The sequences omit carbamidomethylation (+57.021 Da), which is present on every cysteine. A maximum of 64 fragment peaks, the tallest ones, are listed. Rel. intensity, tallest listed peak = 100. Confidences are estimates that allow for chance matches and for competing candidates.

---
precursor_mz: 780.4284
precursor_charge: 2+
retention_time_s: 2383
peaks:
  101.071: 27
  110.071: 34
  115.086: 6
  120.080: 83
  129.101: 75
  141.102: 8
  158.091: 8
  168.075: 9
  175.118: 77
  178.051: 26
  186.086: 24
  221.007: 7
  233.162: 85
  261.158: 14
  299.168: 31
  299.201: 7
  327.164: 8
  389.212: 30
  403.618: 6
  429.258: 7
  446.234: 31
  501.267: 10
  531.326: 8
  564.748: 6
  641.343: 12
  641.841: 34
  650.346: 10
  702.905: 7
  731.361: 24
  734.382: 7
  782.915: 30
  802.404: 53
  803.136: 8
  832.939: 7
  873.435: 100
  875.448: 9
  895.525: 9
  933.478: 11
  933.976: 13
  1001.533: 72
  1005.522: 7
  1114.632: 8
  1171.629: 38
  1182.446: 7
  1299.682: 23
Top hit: FIQGLKAANVEVDR, 0.99
Modified residues: none; Molecular formula: C69H114N20O21; Theoretical neutral mass: 1558.8467 Da; Precursor mass error: -2.9 ppm; Backbone bonds with an ion: 9 of 13; Source protein: Large ribosomal subunit protein bL20 (rplT, O88058); Position in protein: 79-92; Protein's organism: Streptomyces coelicolor
Assignments: Imm-Q 101.07; Imm-F 120.08; y1-NH3 158.09; y1 175.12; internal QG 186.09; a2 233.16; b2 261.16; internal IQG 299.17; b3 389.21; b4 446.23; y9++ 501.27; y12-H2O++ 641.34; y12-NH3++ 641.84; y12++ 650.35; y6 731.36; y7 802.40; y8 873.44; y9 1001.53; y10 1114.63; b11 1171.63; y12 1299.68

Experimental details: The sample comes from Streptomyces coelicolor A3(2). Conditions of this sample: strain: A3(2); material: 70S ribosome fraction; genotype: wild type; treatment: untreated. The proteins underwent trypsin digestion. Run on Q Exactive, fragmented with HCD.